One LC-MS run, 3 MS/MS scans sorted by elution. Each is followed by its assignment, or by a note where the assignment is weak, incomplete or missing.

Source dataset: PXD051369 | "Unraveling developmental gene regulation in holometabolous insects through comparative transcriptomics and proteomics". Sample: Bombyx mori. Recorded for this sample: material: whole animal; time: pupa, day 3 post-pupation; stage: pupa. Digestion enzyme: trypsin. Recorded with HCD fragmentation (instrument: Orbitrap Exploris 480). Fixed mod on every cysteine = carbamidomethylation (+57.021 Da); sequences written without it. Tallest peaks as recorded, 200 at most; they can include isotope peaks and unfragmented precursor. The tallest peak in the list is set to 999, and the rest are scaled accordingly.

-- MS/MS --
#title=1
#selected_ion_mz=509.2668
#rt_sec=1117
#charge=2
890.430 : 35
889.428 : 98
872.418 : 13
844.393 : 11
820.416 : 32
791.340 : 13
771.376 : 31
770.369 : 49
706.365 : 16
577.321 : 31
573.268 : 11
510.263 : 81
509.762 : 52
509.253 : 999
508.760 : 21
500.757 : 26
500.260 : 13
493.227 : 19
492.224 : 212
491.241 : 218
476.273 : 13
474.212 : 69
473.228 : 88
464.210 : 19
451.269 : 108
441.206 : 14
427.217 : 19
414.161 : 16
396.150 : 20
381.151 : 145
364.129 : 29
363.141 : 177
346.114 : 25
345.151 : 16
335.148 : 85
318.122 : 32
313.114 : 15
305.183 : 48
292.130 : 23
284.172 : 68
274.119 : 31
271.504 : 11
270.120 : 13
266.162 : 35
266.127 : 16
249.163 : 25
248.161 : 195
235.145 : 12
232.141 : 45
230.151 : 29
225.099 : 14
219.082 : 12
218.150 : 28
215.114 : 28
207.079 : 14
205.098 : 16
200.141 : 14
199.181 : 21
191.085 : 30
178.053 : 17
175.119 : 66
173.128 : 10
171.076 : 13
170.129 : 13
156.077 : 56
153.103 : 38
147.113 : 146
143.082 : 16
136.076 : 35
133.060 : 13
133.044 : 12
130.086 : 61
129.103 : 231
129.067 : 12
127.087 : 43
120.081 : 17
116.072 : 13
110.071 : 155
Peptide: not identified

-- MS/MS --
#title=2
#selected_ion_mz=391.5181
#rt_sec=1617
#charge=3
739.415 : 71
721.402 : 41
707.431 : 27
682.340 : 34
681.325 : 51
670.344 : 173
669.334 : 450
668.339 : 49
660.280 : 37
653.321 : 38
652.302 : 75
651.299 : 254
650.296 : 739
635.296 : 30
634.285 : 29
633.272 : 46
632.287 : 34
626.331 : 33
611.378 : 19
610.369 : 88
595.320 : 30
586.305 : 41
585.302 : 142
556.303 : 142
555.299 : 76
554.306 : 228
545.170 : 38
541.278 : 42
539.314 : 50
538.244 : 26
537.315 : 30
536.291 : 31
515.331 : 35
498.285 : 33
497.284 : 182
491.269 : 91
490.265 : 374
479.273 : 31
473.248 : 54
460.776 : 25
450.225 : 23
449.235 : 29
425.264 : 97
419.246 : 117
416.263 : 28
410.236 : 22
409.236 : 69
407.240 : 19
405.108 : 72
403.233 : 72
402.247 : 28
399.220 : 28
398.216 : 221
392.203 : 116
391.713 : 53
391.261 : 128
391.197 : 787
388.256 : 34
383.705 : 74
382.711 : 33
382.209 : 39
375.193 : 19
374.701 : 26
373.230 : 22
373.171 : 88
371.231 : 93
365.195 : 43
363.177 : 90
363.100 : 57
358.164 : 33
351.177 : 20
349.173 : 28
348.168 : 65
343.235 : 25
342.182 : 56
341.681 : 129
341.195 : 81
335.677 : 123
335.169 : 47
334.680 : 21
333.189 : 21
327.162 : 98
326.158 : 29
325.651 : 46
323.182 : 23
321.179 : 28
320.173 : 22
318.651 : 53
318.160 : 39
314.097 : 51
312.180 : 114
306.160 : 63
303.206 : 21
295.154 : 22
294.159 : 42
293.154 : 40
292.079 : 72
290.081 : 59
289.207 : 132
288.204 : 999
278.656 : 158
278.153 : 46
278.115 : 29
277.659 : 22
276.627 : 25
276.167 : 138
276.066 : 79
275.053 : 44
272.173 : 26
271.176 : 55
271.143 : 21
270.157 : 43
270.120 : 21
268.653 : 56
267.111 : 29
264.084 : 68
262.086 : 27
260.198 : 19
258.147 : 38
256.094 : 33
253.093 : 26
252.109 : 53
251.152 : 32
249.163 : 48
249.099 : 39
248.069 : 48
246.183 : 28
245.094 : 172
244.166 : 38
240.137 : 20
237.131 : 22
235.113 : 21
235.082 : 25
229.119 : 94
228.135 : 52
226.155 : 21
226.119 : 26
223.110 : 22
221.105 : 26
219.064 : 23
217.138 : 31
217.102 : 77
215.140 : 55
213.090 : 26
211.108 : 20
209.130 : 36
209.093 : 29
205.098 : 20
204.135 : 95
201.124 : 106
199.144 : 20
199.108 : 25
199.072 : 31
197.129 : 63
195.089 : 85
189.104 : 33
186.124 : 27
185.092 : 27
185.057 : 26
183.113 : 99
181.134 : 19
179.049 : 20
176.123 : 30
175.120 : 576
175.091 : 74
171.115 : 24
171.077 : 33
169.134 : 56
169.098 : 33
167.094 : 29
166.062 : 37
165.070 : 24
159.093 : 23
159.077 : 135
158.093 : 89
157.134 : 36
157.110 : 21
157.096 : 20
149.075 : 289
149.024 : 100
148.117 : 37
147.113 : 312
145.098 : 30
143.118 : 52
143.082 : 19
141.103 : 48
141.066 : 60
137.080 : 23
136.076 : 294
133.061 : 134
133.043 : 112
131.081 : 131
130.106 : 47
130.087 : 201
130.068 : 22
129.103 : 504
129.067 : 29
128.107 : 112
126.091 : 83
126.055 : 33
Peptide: GTDCEIVGHGK
Est. probability: 90%
Mods: only the fixed ones
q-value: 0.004
Residues whose order the peaks leave open: G1-T2
Peak assignments: 129.103 -> y1-H2O | 130.087 -> y1-NH3 | 130.106 -> y1-H2O+i | 131.081 -> a2 | 133.043 -> immonium C(cam) | 141.066 -> b2-H2O | 147.113 -> y1 | 148.117 -> y1+i | 159.077 -> b2 | 186.124 -> y2-H2O | 204.135 -> y2 | 256.094 -> b3-H2O | 323.182 -> y3-H2O | 341.195 -> y3 | 398.216 -> y4 | 399.220 -> y4+i | 450.225 -> y8(2+) | 497.284 -> y5 | 498.285 -> y5+i | 545.170 -> b5-H2O | 610.369 -> y6 | 721.402 -> y7-H2O | 739.415 -> y7

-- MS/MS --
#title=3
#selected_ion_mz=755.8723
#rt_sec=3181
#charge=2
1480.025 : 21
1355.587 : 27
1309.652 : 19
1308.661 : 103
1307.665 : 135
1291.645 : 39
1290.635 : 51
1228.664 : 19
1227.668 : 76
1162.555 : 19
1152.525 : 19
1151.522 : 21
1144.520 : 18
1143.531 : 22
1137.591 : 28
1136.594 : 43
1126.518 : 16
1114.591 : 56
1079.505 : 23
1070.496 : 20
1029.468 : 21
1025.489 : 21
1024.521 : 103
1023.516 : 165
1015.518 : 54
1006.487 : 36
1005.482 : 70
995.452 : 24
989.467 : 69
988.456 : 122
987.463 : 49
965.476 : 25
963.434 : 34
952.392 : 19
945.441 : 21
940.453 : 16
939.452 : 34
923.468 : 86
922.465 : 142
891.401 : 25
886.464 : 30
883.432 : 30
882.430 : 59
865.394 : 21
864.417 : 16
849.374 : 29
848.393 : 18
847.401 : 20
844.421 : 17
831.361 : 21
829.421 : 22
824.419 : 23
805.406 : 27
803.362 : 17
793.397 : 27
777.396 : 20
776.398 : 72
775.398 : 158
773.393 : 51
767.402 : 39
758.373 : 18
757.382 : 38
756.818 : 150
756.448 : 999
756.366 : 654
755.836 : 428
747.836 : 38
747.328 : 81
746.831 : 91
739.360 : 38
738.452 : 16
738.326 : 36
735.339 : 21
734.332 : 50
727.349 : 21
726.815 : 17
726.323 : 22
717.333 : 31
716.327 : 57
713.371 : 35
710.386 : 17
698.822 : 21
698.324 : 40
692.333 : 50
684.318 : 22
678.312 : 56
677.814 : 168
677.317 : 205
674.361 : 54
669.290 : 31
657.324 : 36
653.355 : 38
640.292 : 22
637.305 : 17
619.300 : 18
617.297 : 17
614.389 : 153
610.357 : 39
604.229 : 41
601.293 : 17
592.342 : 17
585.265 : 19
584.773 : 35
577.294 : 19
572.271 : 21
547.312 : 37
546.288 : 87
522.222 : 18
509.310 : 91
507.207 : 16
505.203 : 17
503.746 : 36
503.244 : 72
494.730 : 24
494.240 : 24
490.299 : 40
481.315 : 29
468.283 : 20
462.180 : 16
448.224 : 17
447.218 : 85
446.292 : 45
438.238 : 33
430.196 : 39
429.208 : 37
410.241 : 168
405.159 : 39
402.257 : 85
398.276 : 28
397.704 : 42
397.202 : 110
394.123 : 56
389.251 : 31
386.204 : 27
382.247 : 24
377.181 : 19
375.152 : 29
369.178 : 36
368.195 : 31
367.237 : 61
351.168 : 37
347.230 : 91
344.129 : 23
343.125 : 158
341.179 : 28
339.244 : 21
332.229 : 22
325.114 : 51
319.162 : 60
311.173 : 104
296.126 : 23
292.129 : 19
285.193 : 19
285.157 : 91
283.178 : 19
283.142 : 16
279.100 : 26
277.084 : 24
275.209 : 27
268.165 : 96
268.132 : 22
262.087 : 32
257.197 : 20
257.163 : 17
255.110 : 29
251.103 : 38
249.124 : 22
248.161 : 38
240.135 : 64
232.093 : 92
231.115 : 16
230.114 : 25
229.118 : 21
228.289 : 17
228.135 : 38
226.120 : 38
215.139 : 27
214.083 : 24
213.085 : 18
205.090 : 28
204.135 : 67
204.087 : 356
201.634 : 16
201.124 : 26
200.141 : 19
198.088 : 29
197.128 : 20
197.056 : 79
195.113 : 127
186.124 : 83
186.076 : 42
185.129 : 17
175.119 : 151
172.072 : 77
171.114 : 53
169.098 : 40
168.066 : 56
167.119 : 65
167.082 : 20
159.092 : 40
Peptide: no peptide assigned